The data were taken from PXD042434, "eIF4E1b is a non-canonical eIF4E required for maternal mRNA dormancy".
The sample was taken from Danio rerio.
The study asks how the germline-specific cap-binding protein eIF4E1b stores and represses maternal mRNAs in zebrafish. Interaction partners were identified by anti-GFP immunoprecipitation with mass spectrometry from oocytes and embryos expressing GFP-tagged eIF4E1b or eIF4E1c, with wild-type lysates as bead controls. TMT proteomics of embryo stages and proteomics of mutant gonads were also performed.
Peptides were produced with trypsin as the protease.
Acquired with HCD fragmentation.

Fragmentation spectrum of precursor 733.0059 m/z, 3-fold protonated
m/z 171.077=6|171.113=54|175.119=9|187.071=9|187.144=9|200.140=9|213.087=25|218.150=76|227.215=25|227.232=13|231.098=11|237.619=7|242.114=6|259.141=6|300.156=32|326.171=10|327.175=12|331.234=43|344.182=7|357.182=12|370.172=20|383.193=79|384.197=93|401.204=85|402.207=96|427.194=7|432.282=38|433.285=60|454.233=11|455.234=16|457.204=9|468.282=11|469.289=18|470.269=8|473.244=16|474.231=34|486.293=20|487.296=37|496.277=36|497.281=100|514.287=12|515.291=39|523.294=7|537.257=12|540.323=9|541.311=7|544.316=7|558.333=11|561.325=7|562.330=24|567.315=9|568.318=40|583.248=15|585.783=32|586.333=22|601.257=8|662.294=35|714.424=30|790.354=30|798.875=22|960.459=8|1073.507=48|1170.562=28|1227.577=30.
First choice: GESGAAGAP(ox)GAQGPP(ox)GLQGMP(ox)GER (very low)
Fragment annotation:
y(1) 175.119
b(2) 187.071
y(4)++ 237.619
int GAP(ox) 242.114
int P(ox)GAQ 370.172
int P(ox)GAQG 427.194
y(4)-NH3 457.204
y(4) 474.231
y(10)++ 537.257
b(8)-H2O 583.248
y(11)++ 585.783
b(8) 601.257
y(6) 662.294
y(7) 790.354
y(16)++ 798.875
y(9) 960.459
y(10) 1073.507
y(11) 1170.562
y(12) 1227.577